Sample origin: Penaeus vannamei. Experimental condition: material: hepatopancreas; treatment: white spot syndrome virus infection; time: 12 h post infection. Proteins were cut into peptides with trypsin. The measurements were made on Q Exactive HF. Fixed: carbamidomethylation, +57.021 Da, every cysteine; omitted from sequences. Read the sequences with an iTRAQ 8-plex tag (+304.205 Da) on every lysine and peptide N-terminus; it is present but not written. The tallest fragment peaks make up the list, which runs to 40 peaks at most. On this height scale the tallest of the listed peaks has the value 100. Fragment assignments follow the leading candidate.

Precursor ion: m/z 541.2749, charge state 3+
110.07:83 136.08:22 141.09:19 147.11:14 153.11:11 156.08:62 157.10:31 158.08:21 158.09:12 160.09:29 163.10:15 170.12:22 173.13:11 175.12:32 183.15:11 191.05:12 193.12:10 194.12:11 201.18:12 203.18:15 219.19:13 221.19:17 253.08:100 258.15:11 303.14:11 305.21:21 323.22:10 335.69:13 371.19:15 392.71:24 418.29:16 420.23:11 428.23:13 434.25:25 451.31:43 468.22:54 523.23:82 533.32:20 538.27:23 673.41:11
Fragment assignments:
156.08: y1
303.14: y2
434.25: b1
533.32: b2
335.69: b3^2
392.71: b4^2
428.23: b5^2
538.27: b7^2
110.07: immonium H
136.08: immonium Y
Top hit: EVHNAYGMLFH
How sure: confident, 99%
Mods: only the fixed ones; Chemical formula: C67[13C]7H108N19[15N]O19S; Calculated mass: 1620.8026 Da; Backbone bonds with an ion: 8 of 10; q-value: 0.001; From protein: Glucosidase II subunit alpha (C7M84_001073, A0A3R7PRD0); Position in protein: 545-555; Organism: Penaeus vannamei; Neutral mass: 1620.803 Da; Order not fixed by the main ion series: Y6-G7, M8-L9